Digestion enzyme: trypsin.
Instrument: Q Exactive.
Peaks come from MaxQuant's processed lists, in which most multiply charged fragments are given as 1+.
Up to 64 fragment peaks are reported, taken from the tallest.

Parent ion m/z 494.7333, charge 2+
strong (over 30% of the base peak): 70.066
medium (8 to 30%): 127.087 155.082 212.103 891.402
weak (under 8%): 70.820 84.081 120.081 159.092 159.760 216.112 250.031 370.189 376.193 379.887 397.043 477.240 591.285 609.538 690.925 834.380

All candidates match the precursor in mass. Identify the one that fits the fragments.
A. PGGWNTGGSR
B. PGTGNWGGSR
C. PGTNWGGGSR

Answer: A
For the b and y ions, the match counts are 7 for A, 4 for B and 4 for C.

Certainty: almost certain
Fragment annotation: 70.07 immonium P, 127.09 a2, 155.08 b2, 159.09 immonium W, 212.10 b3, 376.19 y4, 477.24 y5, 591.29 y6, 834.38 y8, 891.40 y9